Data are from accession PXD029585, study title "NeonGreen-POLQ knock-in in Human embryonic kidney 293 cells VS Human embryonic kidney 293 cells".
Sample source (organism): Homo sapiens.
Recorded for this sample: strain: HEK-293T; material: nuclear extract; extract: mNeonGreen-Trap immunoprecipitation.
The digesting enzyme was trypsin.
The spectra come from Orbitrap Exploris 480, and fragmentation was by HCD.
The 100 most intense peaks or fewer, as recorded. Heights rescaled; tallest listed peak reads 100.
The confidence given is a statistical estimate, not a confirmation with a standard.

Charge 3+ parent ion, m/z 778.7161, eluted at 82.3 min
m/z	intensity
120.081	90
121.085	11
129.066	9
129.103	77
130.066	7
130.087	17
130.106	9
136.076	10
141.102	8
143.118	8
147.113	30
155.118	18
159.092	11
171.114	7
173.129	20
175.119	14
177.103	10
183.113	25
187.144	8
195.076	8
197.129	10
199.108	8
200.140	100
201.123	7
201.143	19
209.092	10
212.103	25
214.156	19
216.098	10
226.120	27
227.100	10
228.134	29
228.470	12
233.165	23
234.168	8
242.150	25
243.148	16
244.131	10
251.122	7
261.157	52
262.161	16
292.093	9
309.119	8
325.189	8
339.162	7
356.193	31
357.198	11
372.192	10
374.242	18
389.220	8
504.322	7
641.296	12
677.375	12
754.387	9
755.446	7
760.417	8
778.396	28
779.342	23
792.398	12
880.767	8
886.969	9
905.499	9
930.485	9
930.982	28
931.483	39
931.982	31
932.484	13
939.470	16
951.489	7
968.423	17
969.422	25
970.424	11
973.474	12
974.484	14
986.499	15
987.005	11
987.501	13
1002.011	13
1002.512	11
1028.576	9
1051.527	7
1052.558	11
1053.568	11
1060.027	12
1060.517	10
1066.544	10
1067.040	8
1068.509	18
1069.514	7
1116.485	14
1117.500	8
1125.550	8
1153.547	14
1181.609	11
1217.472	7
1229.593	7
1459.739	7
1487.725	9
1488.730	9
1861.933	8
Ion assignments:
175.12 → y1
677.38 → y5
792.40 → y6
939.47 → y7
1068.51 → y8
1060.03 → y17++
216.10 → b2
1153.55 → b10
1125.55 → a10
120.08 → immonium F
136.08 → immonium Y
121.09 → immonium F isotope
1069.51 → y8 isotope
Match: TNTAVRPYCFIEFDNFIQR [very likely, 90%]
Molecular formula: C106H156N28O30S; Theoretical neutral mass: 2333.1263 Da; Precursor error: +0.1 ppm; Share of listed intensity explained: 15%; Cleavages seen: 7 of 18; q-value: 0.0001; Precursor neutral mass: 2333.126 Da; Residues whose order the peaks leave open: T1-N2, T3-F10, N15-Q18